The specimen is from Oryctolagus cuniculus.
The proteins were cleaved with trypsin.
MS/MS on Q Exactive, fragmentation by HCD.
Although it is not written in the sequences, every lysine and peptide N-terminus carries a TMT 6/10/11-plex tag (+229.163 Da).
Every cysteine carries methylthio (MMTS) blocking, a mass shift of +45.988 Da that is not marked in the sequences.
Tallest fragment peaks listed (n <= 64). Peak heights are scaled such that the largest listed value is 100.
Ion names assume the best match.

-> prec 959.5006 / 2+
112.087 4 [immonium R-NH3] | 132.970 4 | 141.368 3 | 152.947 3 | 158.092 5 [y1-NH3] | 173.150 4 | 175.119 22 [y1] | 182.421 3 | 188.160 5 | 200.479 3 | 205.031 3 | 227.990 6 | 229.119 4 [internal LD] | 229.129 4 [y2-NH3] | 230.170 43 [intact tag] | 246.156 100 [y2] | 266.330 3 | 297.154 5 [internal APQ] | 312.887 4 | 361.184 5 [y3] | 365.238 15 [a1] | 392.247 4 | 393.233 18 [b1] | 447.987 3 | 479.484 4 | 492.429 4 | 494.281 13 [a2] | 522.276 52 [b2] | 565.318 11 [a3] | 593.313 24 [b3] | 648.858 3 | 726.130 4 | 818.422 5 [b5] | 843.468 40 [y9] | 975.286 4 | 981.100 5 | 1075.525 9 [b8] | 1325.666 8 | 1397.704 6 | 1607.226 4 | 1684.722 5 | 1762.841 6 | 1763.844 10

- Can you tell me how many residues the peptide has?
  Its length is 17 residues.

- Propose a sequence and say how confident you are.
  YEAPQAADGLAGALDAR
Confidence: confident, 99%

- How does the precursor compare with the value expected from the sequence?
  The calculated m/z equals 959.4970; accordingly, the error equals +3.7 ppm.